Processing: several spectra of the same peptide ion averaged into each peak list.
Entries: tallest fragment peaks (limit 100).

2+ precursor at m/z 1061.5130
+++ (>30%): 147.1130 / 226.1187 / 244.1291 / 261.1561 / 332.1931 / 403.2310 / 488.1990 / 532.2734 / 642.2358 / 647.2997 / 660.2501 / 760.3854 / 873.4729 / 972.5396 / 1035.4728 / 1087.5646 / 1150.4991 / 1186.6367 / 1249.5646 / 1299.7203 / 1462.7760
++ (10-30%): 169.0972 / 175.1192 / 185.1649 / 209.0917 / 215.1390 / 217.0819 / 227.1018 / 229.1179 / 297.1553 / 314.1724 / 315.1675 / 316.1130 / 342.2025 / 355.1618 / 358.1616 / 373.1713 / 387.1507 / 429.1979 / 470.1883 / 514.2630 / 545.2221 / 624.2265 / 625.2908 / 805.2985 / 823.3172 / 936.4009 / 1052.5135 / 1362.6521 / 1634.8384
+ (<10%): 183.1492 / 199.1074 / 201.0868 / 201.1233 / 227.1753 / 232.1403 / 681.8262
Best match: KDEDGN[Deamidated]YLVDVILDEAANK 99%
Modified residues: deamidation on N6
Matched intensity: 92%
Cleavages seen: 17 of 18
From protein: 6-phosphogluconate dehydrogenase, decarboxylating (gnd, P00350)
Residues the ladder does not order: K1-D2
Explained peaks:
y1: 147.1130
EA internal: 201.0868
LD-CO internal: 201.1233
b2-H2O: 226.1187
b2-NH3: 227.1018
IL internal: 227.1753
LD internal: 229.1179
b2: 244.1291
y2: 261.1561
VDV internal: 314.1724
y3-NH3: 315.1675
DEA internal: 316.1130
y3: 332.1931
ILD internal: 342.2025
b3-H2O: 355.1618
LDE internal: 358.1616
b3: 373.1713
DEAA internal: 387.1507
y4: 403.2310
LDEA internal: 429.1979
b4-H2O: 470.1883
b4: 488.1990
y5-H2O: 514.2630
y5: 532.2734
b5: 545.2221
b11²⁺: 625.2908
b6-H2O: 642.2358
y6: 647.2997
b6: 660.2501
b12²⁺: 681.8262
y7: 760.3854
b7-H2O: 805.2985
b7: 823.3172
y8: 873.4729
b8: 936.4009
y9: 972.5396
b9: 1035.4728
precursor-H2O²⁺: 1052.5135
y10: 1087.5646
b10: 1150.4991
y11: 1186.6367
b11: 1249.5646
y12: 1299.7203
b12: 1362.6521
y13: 1462.7760
y15: 1634.8384

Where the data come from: Sampled organism(s): Escherichia coli. Fragmentation was done with HCD.